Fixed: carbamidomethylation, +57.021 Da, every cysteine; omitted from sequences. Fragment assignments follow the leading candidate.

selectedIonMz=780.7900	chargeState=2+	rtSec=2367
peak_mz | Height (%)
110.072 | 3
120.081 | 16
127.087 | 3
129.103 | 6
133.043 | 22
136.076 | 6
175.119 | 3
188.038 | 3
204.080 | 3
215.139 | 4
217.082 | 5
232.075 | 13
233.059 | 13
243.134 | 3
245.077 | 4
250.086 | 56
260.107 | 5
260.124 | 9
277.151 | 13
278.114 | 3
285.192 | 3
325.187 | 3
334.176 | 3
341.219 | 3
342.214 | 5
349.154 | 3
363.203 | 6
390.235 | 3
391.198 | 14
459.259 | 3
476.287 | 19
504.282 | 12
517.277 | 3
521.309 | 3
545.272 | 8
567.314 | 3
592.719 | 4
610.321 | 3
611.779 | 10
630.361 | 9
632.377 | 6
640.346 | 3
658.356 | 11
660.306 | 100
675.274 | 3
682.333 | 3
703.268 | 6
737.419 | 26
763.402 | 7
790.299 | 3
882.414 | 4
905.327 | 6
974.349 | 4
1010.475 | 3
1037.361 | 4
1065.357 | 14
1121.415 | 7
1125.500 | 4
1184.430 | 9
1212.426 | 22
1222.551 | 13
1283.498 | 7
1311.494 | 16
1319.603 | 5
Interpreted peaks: imm(H) (110.072); imm(F) (120.081); imm(C(cam)) (133.043); imm(Y) (136.076); a2 (217.082); y2-H2O (232.075); b2 (245.077); y2 (250.086); y3 (349.154); a6 (675.274); b6 (703.268); b7 (790.299); b8 (905.327); a9 (1037.361); b9 (1065.357); a10 (1184.430); b10 (1212.426); a11 (1283.498); b11 (1311.494)
Top candidate: DEGTYHSDCFVCA
Confidence in the match: 99%
Modifications: only the fixed ones
Calculated monoisotopic mass: 1559.5657 Da
Matched intensity: 36%
Backbone bonds with an ion: 7 of 12
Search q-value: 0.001
Protein match: Four and a half LIM domains protein 2-like (LOC116299766, A0A6P8IAU5)
Cleavage: one end was not made by the enzyme

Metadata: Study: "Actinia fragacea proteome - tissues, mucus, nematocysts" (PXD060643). The sample was obtained from Actinia fragacea. Sample conditions: extract: SDT buffer protein extract, trypsin digest. The enzyme used for digestion was trypsin. Fragmentation by HCD; spectra measured on Q Exactive HF.